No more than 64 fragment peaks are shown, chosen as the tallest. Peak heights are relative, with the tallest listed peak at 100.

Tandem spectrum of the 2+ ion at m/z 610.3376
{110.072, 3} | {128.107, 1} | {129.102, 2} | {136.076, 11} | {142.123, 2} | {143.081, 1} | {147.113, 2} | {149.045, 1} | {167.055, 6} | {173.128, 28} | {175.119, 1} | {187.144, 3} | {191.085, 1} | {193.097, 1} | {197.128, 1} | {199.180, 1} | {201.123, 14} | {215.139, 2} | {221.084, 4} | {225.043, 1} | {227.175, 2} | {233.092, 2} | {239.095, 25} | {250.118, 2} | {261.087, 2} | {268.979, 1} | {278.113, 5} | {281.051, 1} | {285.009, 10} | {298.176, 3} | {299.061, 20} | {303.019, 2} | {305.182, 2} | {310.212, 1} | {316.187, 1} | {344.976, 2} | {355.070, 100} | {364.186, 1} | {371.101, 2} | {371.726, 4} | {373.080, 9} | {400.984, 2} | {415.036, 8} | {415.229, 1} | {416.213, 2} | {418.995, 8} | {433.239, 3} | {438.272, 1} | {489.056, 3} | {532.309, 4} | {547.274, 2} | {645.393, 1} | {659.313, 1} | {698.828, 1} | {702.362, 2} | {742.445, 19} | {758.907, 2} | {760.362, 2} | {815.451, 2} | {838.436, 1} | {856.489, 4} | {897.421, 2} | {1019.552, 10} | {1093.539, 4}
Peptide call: TVYNPLVQGTK
Confidence in the match: near certain
Modified residues: none | Theoretical neutral mass: 1218.6608 Da | Explained intensity: 30% | Backbone bonds with an ion: 8 of 10 | Source protein: Ca2-dependent lipid-binding protein CLB1/vesicle protein vp115/Granuphilin A, contains C2 domain (A0A0F7STR5) | Protein's organism: Phaffia rhodozyma
What each peak is:
129.102	y1-18
136.076	imm. Y
147.113	y1
173.128	a2
201.123	b2
305.182	y3
310.212	PLV internal
364.186	b3
371.726	y7(2+)
415.229	y4-18
416.213	y4-17
433.239	y4
438.272	PLVQ internal
532.309	y5
645.393	y6
742.445	y7
856.489	y8
1019.552	y9

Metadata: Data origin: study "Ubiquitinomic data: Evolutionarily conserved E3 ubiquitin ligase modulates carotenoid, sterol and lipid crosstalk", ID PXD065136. The sample originates from Phaffia rhodozyma. Recorded for this sample: strain: CBS 6938; material: cells; time: 12 h culture; extract: K-ε-GG ubiquitin remnant peptide enrichment. The peptides result from digestion with trypsin. Mass spectrometer: Q Exactive HF-X. Fragmentation method: HCD.